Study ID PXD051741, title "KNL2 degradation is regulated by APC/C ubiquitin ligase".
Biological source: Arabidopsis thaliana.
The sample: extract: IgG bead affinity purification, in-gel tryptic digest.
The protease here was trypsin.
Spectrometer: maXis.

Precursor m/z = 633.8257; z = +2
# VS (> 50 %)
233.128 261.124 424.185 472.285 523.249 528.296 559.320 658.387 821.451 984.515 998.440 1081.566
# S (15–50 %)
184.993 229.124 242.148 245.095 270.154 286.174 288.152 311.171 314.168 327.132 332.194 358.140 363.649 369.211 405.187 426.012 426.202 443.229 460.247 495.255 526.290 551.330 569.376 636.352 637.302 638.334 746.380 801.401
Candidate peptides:
1. ANPYYVVQQGK (confidence 99%)
Modifications: none | Molecular formula: C58H87N15O17 | Theoretical neutral mass: 1265.6404 Da | Mass error: -2.8 ppm | Matched intensity: 35% | Backbone bonds with an ion: 7 of 10 | Measured neutral mass: 1265.637 Da
Explained peaks: 332.194 is y3, 460.247 is y4, 559.320 is y5, 658.387 is y6, 821.451 is y7, 984.515 is y8, 1081.566 is y9, 443.229 is y4-NH3, 424.185 is int PYY, 426.202 is int YYV